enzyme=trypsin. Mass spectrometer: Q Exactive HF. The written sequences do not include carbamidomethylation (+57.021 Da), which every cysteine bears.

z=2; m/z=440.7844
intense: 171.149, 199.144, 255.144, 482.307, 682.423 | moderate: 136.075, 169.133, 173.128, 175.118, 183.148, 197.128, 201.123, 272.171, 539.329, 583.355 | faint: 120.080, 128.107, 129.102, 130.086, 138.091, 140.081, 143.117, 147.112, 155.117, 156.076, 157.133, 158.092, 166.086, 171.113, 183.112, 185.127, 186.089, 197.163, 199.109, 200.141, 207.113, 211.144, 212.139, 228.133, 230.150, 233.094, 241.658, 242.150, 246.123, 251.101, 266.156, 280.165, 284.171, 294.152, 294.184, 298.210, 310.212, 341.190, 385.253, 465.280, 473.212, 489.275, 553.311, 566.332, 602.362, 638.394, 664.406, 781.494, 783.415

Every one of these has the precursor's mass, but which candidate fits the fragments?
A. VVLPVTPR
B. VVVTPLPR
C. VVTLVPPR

Answer: B
b and y ions matched in the spectrum: 5 for A, 10 for B and 5 for C.

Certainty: 0.99
Assignments:
mz,ion
171.149,a2+
682.423,y6+
482.307,y4+
255.144,y2-NH3+
199.144,b2+
583.355,y5+
272.171,y2+
175.118,y1+
201.123,internal VT
183.148,internal PL-CO
173.128,internal VT-CO
183.112,internal VT-H2O
211.144,internal PL
664.406,y6-H2O+
781.494,y7+
385.253,y3+
158.092,y1-NH3+
465.280,y4-NH3+
171.113,internal TP-CO
298.210,b3+
241.658,y4++
566.332,y5-NH3+
199.109,internal TP